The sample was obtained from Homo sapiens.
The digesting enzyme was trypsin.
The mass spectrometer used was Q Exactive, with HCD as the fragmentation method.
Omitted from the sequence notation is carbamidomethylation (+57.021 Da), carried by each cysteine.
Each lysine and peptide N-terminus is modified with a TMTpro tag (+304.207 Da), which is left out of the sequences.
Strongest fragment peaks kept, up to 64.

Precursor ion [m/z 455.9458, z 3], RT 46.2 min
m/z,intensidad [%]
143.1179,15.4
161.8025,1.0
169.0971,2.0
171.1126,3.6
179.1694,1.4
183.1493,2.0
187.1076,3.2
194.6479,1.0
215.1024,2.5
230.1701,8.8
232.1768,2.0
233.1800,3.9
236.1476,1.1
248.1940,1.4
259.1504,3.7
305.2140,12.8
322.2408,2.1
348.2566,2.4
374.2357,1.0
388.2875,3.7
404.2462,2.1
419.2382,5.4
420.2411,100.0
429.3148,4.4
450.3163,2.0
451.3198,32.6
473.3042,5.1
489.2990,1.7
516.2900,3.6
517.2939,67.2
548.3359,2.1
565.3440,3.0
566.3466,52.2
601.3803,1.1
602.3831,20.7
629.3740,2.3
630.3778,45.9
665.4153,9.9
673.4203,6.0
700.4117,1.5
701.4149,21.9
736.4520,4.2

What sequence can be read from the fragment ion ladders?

Neutral mass 1364.816 Da (precursor m/z 455.9458, 3+).

For the y series, read from the C-terminus and start from water plus a proton (19.018):
y1 451.3198: +432.3020 = K(+304.21)
y2 566.3466: +115.0268 = D
y3 665.4153: +99.0687 = V
y4 736.4520: +71.0367 = A
How far from the last y ion to MH+? 629.37 = a gap, not read here

b-ion series, N-terminus onward, starting at 1.007 (a proton):
b1 420.2411: +419.2338 = D with the terminal +304.21
b2 517.2939: +97.0528 = P
b3 630.3778: +113.0839 = L/I
b4 701.4149: +71.0371 = A
Final b -> MH+ less water: 646.40 = a gap, not read here

Record: peptide DPLAVDK, matched; mass 1364.816 Da, calculated. These steps cannot tell L from I.

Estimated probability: 99%
Ion assignments: {"420.2411": "b(1)", "517.2939": "b(2)", "566.3466": "y(2)", "630.3778": "b(3)", "451.3198": "y(1)", "701.4149": "b(4)", "602.3831": "a(3)", "143.1179": "int AV-28", "305.2140": "intact tag", "665.4153": "y(3)", "673.4203": "a(4)", "736.4520": "y(4)", "171.1126": "int AV", "187.1076": "int VD-28", "215.1024": "int VD", "548.3359": "y(2)-18", "489.2990": "a(2)"}